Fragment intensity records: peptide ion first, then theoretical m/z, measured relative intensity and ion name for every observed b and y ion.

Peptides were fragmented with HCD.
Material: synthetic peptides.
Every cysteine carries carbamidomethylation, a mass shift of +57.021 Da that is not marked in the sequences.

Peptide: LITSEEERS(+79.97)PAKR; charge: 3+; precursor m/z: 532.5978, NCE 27
175.119 | 3 = y1
227.175 | 12 = b2
328.223 | 2 = b3
462.227 | 1 = y7²⁺
471.304 | 3 = y4
526.748 | 2 = y8²⁺
591.269 | 2 = y9²⁺
634.785 | 10 = y10²⁺
685.309 | 100 = y11²⁺
741.851 | 10 = y12²⁺

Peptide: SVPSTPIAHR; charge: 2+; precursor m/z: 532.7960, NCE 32
175.119 | 8 = y1
187.108 | 10 = b2
297.180 | 13 = y5²⁺
312.178 | 3 = y2
347.703 | 14 = y6²⁺
383.215 | 8 = y3
391.219 | 3 = y7²⁺
439.746 | 100 = y8²⁺
496.299 | 7 = y4
593.352 | 92 = y5
694.399 | 28 = y6
781.432 | 40 = y7
878.484 | 77 = y8

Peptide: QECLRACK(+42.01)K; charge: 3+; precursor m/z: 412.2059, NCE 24
147.113 | 4 = y1
258.108 | 3 = b2
274.647 | 1 = y4²⁺
317.218 | 4 = y2
352.697 | 68 = y5²⁺
409.239 | 78 = y6²⁺
459.700 | 1 = b7²⁺
477.249 | 5 = y3
489.255 | 100 = y7²⁺
548.286 | 10 = y4
553.776 | 22 = y8²⁺